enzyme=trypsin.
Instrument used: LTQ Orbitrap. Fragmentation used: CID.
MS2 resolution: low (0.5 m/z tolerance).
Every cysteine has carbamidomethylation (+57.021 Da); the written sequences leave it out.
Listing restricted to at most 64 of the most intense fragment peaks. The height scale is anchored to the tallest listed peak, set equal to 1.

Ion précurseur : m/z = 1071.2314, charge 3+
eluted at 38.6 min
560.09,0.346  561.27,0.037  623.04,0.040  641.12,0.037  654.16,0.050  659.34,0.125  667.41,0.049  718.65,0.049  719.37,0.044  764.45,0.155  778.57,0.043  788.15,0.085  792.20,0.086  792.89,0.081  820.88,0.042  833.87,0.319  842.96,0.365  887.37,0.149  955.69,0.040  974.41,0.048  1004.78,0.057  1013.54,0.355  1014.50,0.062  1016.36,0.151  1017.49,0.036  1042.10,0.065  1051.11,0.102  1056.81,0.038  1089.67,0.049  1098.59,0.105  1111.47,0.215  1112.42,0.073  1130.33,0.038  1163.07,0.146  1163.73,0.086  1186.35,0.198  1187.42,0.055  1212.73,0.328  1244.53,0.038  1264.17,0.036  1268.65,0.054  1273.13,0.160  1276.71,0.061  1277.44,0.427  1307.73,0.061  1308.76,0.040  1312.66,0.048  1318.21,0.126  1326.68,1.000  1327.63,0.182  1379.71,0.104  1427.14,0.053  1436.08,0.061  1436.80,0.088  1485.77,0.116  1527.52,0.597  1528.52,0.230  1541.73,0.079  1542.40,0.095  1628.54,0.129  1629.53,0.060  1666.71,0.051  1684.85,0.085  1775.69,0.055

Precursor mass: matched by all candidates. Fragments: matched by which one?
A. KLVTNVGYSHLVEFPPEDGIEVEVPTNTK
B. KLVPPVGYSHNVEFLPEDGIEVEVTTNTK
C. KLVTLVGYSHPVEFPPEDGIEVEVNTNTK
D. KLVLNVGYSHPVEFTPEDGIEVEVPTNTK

The answer is D. Number of matched b and y ions: 22 for A, 4 for B, 10 for C and 35 for D.

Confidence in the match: almost certain, 99%
Peak assignments: 560.09 -> y5, 659.34 -> y6, 788.15 -> y7, 1016.36 -> y9, 1186.35 -> y11, 1527.52 -> y14, 764.45 -> y14++, 1628.54 -> y15, 1775.69 -> y16, 1051.11 -> y19++, 1244.53 -> y22++, 1273.13 -> y23++, 1379.71 -> y25++, 1436.08 -> y26++, 1485.77 -> y27++, 1542.40 -> y28++, 667.41 -> b6, 974.41 -> b9, 1111.47 -> b10, 1307.73 -> b12, 654.16 -> b12++, 718.65 -> b13++, 792.20 -> b14++, 1684.85 -> b15, 842.96 -> b15++, 1013.54 -> b18++, 1098.59 -> b20++, 1212.73 -> b22++, 1277.44 -> b23++, 1326.68 -> b24++, 641.12 -> y6-H2O, 1427.14 -> y26-H2O++, 1666.71 -> b15-H2O, 833.87 -> b15-H2O++, 887.37 -> y8 or b8, 1163.07 -> y21++ or b21++, 561.27 -> y5 isotope, 1017.49 -> y9 isotope, 1187.42 -> y11 isotope, 1308.76 -> b12 isotope, 1528.52 -> y14 isotope, 1629.53 -> y15 isotope